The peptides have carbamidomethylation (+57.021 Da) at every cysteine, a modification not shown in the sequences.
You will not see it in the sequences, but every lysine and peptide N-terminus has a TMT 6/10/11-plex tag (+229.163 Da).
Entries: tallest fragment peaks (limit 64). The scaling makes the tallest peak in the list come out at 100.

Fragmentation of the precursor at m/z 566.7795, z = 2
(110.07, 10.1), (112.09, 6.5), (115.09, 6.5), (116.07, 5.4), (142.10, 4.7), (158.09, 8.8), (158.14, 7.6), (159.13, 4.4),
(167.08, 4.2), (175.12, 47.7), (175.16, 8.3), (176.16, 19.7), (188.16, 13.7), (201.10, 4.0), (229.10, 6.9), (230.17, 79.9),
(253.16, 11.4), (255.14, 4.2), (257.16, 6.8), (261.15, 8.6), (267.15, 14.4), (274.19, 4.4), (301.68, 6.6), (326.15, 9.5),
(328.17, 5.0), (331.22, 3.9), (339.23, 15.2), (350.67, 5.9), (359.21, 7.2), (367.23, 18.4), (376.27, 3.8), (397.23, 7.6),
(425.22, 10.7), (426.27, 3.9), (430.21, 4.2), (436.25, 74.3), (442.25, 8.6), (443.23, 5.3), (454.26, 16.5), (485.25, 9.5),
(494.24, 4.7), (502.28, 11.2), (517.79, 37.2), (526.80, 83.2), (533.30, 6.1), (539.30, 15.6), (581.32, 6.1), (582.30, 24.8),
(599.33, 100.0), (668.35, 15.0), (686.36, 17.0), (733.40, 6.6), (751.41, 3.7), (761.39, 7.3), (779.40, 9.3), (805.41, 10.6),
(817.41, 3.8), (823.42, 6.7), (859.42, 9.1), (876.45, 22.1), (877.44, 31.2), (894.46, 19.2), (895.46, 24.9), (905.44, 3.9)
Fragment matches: 175.12 = y1, 274.19 = y2, 502.28 = y4, 599.33 = y5, 367.23 = b1, 158.09 = y1-NH3, 257.16 = y2-NH3, 485.25 = y4-NH3, 582.30 = y5-NH3, 668.35 = y6-H3PO4, 436.25 = b2-H3PO4, 533.30 = b3-H3PO4, 761.39 = b5-H3PO4, 339.23 = a1, 517.79 = parent-H3PO4++, 201.10 = int. PM-CO, 229.10 = int. PM, 326.15 = int. PPM, 328.17 = int. PMV, 425.22 = int. PPMV, 110.07 = Imm-H, 112.09 = Imm-R-NH3, 230.17 = whole tag
Best candidate: HS[Phospho]PPMVR
Conf.: secure
Elemental formula: C43[13C]4H79N13[15N]O14PS
Calculated monoisotopic mass: 1131.5463 Da
Error: -1.6 ppm
Explained intensity: 53%
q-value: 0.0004
Source protein: Phosphoribosyl pyrophosphate synthase-associated protein 2 (PRPSAP2, O60256)
Position in protein: 226-232
Taxon: Homo sapiens
Stretches of unproven order: P4-M5

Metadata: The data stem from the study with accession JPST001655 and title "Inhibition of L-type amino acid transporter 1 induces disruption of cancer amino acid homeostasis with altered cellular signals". The biological material was derived from Homo sapiens. The sample: material: biliary tract cancer cells; strain: KKU-055; time: 30 min; extract: Fe(III)-IMAC phosphopeptide enrichment. Cleavage enzyme: trypsin. Note that the instrument was Q Exactive.